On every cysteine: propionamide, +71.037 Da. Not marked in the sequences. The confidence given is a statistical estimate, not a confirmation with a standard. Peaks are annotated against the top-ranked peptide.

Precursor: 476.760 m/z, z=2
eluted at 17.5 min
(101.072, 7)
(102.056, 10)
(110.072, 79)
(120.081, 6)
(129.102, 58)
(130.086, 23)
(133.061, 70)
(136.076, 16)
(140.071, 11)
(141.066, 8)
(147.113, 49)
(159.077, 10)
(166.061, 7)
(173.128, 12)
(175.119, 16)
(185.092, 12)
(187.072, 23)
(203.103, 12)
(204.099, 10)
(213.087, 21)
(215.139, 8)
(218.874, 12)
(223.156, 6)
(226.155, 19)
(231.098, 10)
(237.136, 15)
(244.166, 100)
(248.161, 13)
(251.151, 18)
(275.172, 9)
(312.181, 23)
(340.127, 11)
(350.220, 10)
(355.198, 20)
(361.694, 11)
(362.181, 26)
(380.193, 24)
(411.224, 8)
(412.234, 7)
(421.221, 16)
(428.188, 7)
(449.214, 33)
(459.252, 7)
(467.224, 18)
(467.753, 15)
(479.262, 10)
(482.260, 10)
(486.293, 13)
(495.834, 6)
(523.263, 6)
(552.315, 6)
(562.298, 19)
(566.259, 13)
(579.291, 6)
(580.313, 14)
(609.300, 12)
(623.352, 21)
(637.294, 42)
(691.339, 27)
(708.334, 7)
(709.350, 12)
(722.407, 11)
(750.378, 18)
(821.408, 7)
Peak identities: 147.113 y1+; 244.166 y2+; 486.293 y4+; 623.352 y5+; 312.181 y5++; 722.407 y6+; 412.234 y7++; 231.098 b2+; 467.224 b4+; 580.313 b5+; 709.350 b6+; 129.102 y1-H2O+; 130.086 y1-NH3+; 226.155 y2-H2O+; 355.198 y3-H2O+; 213.087 b2-H2O+; 449.214 b4-H2O+; 562.298 b5-H2O+; 691.339 b6-H2O+; 102.056 a1+; 203.103 a2+; 552.315 a5+; 467.753 p-H2O++; 223.156 internal-HL-CO; 237.136 internal-VH; 251.151 internal-HL; 350.220 internal-VHL; 362.181 internal-HLE-H2O; 380.193 internal-HLE; 479.262 internal-VHLE; 110.072 immonium H
Assignment: ETVHLEPK
Conf.: 99%
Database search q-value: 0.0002
Neutral mass: 951.505 Da

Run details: Protease for the digest: trypsin. Note that the instrument was Q Exactive.